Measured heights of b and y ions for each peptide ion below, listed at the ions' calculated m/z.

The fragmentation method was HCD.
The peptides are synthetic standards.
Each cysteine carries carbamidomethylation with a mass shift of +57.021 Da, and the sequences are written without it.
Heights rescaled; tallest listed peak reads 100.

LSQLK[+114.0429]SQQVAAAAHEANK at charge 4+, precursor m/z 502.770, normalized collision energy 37
	{147.113, 28} y1
	{201.123, 29} b2
	{261.156, 15} y2
	{271.140, 24} y8 3+
	{299.651, 25} y5 2+
	{329.182, 37} b3
	{332.193, 29} y3
	{335.169, 19} y6 2+
	{370.688, 27} y7 2+
	{406.206, 40} y8 2+
	{441.725, 41} y9 2+
	{442.225, 18} y13 3+
	{461.235, 43} y4
	{491.259, 14} y10 2+
	{555.289, 4} y11 2+
	{598.294, 65} y5
	{669.331, 56} y6
	{684.404, 7} b5
	{740.369, 67} y7
	{811.406, 76} y8
	{882.443, 100} y9
	{981.511, 23} y10
	{1324.660, 4} y13

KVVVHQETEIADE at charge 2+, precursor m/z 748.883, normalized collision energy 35
	{148.060, 87} y1
	{228.171, 13} b2
	{263.087, 100} y2
	{327.239, 13} b3
	{334.124, 20} y3
	{410.737, 15} b7 2+
	{426.307, 15} b4
	{447.209, 5} y4
	{461.261, 36} b8 2+
	{525.783, 100} b9 2+
	{563.366, 38} b5
	{582.325, 15} b10 2+
	{617.843, 9} b11 2+
	{691.425, 13} b6
	{820.468, 22} b7
	{921.515, 18} b8
	{1050.558, 75} b9
	{1163.642, 24} b10
	{1234.679, 11} b11

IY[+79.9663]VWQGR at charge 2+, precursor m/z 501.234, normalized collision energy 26
	{175.119, 3} y1
	{232.140, 22} y2
	{323.177, 1} y5 2+
	{357.121, 90} b2
	{360.199, 25} y3
	{456.189, 35} b3
	{546.278, 58} y4
	{642.269, 7} b4
	{645.347, 100} y5
	{770.327, 3} b5
	{888.376, 64} y6

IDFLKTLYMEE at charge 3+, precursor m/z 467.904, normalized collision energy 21
	{148.060, 22} y1
	{229.118, 8} b2
	{513.762, 2} y8 2+
	{563.304, 5} b9 2+
	{587.297, 29} y9 2+
	{627.826, 71} b10 2+
	{644.810, 100} y10 2+
	{1026.518, 1} y8

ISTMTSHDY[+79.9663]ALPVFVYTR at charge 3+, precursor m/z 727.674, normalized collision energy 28
	{175.119, 6} y1
	{201.123, 10} b2
	{276.167, 2} y2
	{439.230, 15} y3
	{441.248, 56} y7 2+
	{497.790, 2} y8 2+
	{538.298, 17} y4
	{558.707, 7} b9 2+
	{594.226, 8} b10 2+
	{650.768, 2} b11 2+
	{685.367, 73} y5
	{780.866, 2} y12 2+
	{784.435, 19} y6
	{824.382, 6} y13 2+
	{874.906, 6} y14 2+
	{881.488, 100} y7
	{990.950, 23} y16 2+
	{994.572, 4} y8
	{1034.466, 25} y17 2+
	{1116.407, 3} b9
	{1187.444, 53} b10
	{1300.528, 45} b11

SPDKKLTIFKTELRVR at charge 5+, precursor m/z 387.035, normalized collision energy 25
	{185.092, 3} b2
	{258.492, 2} y6 3+
	{272.190, 16} y4 2+
	{300.119, 9} b3
	{336.711, 2} y5 2+
	{350.214, 3} y8 3+
	{386.901, 4} b10 3+
	{387.235, 100} y6 2+
	{387.908, 2} y9 3+
	{421.591, 4} y10 3+
	{442.266, 1} b8 2+
	{451.283, 6} y7 2+
	{459.286, 3} y11 3+
	{501.984, 2} y12 3+
	{524.817, 5} y8 2+
	{544.682, 1} y13 3+
	{581.359, 1} y9 2+
	{583.024, 1} y14 3+

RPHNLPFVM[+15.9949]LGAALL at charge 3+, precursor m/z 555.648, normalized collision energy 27
	{132.102, 32} y1
	{245.186, 16} y2
	{253.135, 1} b4 2+
	{254.161, 13} b2
	{309.677, 3} b5 2+
	{431.738, 2} b7 2+
	{481.272, 6} b8 2+
	{505.263, 2} b4
	{554.790, 31} b9 2+
	{611.332, 16} b10 2+
	{618.347, 10} b5
	{639.842, 67} b11 2+
	{675.361, 100} b12 2+
	{710.880, 76} b13 2+
	{767.422, 10} b14 2+
	{862.468, 3} b7
	{961.537, 5} b8
	{1108.572, 3} b9